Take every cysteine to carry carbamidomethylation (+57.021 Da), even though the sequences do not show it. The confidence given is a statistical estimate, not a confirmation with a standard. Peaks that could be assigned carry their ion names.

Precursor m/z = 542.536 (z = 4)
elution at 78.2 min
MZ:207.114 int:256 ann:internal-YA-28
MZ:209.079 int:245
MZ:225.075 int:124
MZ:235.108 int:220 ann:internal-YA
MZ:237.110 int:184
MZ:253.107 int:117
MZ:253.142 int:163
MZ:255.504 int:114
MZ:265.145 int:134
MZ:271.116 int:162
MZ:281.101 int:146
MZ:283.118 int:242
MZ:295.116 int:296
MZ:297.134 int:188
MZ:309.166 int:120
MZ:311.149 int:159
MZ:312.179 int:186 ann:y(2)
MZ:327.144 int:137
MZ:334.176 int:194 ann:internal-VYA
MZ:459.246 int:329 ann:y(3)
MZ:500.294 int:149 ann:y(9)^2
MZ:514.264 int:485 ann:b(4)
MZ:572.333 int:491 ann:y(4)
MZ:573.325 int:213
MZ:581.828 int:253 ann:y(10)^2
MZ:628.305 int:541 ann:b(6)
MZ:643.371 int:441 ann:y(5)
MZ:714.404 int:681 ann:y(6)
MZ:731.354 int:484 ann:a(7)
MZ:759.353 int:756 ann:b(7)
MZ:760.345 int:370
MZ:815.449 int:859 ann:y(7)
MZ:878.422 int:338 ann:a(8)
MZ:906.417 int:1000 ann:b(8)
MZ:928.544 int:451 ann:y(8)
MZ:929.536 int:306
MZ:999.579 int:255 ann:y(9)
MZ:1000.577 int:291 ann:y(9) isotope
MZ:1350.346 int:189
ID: ERIN[+0.9840]GGMFVYALTAAIFHR (prob. 0.95)
PTMs: deamidation on N4; Molecular formula: C99H151N27O26S; Explained intensity: 71%; Backbone bonds with an ion: 13 of 18; Stretches of unproven order: E1-N4, H18-R19

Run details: Source species: Galleria mellonella. Conditions of this sample: material: saliva; time: larva; medium: beeswax. Digestion: trypsin. Mass spectrometer used: Q Exactive HF.